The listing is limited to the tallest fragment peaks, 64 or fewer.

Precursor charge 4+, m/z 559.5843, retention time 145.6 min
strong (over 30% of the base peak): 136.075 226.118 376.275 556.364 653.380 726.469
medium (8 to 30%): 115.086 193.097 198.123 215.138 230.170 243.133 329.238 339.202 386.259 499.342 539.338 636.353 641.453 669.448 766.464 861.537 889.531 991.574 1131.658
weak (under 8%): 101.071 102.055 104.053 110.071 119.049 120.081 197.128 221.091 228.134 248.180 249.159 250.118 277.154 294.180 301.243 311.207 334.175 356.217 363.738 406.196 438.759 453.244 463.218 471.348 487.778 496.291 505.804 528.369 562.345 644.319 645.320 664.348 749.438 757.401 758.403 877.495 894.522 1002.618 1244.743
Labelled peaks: y1 at 376.275, y2 at 539.338, y3 at 653.380, y4 at 766.464, y5 at 894.522, y6 at 991.574, y6++ at 496.291, b1 at 329.238, b2 at 386.259, b3 at 499.342, b4 at 556.364, b5 at 669.448, b6 at 726.469, b7 at 889.531, b8 at 1002.618, b9 at 1131.658, b10 at 1244.743, y3-NH3 at 636.353, y4-NH3 at 749.438, y5-NH3 at 877.495, y6-NH3++ at 487.778, a1 at 301.243, a3 at 471.348, a4 at 528.369, a5 at 641.453, a7 at 861.537, internal GY-CO at 193.097, internal PQ-CO at 198.123, internal LE-CO at 215.138, internal GY at 221.091, internal PQ at 226.118, internal IN at 228.134, internal LE at 243.133, internal YL-CO at 249.159, internal YL at 277.154, internal LGY at 334.175, internal LPQ at 339.202, internal LEL at 356.217, internal YLE at 406.196, internal PQIN at 453.244, internal GYLE at 463.218, Imm-Q at 101.071, Imm-E at 102.055, Imm-Y at 136.075, whole tag at 230.170
Peptide: [TMT6plex]-VGLGLGYLELPQINYK[TMT6plex], 99%
Formula: C100[13C]8H173N21[15N]2O27; Calculated monoisotopic mass: 2234.3080 Da; Mass error: +0.0 ppm; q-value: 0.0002; Source protein: Protein flightless-1 homolog (Flii, Q9JJ28); Residues: 731-746; Protein's organism: Mus musculus; Observed mass: 2234.308 Da

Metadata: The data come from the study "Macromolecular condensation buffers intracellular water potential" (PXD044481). Organism of origin: Mus musculus. Recorded for this sample: material: primary lung fibroblasts; tmt channels: control, hypoosmotic, hyperosmotic, low temperature, high temperature (duplicates) mixed in one run. The protease used was trypsin. Mass spectrometer: Q Exactive. Fragmentation method: HCD.